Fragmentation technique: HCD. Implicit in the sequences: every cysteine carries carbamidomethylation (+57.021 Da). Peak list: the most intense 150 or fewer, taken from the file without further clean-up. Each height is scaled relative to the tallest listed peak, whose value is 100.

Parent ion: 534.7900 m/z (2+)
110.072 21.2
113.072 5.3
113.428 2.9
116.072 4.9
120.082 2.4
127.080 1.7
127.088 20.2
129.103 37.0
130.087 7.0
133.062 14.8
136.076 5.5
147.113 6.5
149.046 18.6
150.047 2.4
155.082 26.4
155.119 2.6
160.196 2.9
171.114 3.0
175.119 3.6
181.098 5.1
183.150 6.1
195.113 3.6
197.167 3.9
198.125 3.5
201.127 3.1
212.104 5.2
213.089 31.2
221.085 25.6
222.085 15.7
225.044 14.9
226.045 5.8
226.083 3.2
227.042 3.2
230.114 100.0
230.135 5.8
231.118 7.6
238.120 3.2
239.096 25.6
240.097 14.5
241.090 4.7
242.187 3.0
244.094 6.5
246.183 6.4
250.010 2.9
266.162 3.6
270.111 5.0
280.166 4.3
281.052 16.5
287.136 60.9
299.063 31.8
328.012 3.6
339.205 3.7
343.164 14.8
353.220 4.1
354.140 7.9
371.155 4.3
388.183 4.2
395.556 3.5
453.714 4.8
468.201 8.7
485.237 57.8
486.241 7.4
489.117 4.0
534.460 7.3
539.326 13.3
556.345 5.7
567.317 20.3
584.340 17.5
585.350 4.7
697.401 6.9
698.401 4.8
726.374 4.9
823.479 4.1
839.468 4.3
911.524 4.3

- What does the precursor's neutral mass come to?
  Subtract 1.00728 from the m/z and multiply the result by 2: 1067.565 Da.

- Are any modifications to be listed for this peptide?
  The answer is no.

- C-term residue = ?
  That is asparagine (N).

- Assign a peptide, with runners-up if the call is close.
  1) KIENVPTGPN, 0.99

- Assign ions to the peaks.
  127.088 internal GP-CO, 133.062 y1, 155.082 internal GP, 212.104 y2-H2O, 213.089 y2-NH3, 226.083 internal EN-H2O, 230.114 y2, 231.118 y2 iso1, 242.187 b2, 244.094 internal EN, 270.111 y3-NH3, 287.136 y3, 343.164 internal ENV, 353.220 b3-H2O, 371.155 y4-NH3, 388.183 y4, 485.237 y5, 486.241 y5 iso1, 556.345 a5, 567.317 b5-NH3, 584.340 b5, 839.468 b8